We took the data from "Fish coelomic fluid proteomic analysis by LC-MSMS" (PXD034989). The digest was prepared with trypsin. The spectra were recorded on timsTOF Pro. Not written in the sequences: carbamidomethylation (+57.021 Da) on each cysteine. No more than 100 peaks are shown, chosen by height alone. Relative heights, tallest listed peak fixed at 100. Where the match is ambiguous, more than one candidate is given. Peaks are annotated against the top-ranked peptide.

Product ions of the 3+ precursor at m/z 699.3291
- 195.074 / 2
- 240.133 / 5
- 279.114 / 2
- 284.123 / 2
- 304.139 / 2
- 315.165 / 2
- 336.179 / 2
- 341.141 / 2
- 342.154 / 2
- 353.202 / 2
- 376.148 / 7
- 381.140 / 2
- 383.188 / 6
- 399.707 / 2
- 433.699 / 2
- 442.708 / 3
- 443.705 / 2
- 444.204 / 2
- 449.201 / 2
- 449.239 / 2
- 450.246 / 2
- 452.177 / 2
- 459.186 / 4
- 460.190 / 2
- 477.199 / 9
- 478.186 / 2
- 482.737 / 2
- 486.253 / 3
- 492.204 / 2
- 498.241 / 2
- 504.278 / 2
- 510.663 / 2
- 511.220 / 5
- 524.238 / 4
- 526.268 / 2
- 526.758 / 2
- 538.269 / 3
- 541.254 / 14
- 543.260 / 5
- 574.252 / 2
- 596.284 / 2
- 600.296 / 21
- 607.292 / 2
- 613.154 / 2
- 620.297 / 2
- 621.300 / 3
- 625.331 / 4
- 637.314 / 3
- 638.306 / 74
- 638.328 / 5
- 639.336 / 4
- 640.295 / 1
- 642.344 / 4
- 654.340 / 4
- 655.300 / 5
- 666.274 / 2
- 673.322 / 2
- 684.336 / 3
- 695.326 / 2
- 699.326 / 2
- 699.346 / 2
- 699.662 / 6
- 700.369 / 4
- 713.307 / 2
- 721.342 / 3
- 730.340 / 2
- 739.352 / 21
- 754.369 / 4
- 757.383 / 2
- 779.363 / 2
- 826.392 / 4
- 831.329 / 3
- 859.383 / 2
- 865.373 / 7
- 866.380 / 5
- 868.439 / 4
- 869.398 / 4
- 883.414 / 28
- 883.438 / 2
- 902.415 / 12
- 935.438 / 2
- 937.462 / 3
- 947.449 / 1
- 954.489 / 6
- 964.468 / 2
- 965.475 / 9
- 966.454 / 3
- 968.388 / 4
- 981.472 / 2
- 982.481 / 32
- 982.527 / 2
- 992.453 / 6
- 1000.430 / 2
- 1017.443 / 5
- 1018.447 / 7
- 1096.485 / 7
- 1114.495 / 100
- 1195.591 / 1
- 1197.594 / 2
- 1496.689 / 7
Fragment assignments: 1114.495 -> y9; 638.306 -> y5; 982.481 -> b9; 883.414 -> b8; 600.296 -> b5; 739.352 -> y6; 541.254 -> y4; 902.415 -> y7; 477.199 -> internal-PDYT; 376.148 -> internal-PDY; 1496.689 -> y13; 1096.485 -> y9-H2O; 954.489 -> a9; 383.188 -> internal-PEGV; 1017.443 -> y8; 826.392 -> b7; 721.342 -> y6-H2O; 486.253 -> b4; 442.708 -> y7-H2O 2+; 964.468 -> b9-H2O; 482.737 -> b9-H2O 2+; 699.326 -> precursor 3+; 492.204 -> internal-PPCH; 284.123 -> internal-PEG; 574.252 -> internal-PDYTP; 433.699 -> b8-NH3 2+
Top hit: IDEKNPEGVPDYTPPCHK (near certain, 99%)
PTMs: only the fixed ones
Calculated monoisotopic mass: 2094.9681 Da
Mass error: -1.2 ppm
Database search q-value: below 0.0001
Neutral mass: 2094.965 Da
Residues whose order the peaks leave open: I1-K4, P6-E7, P15-K18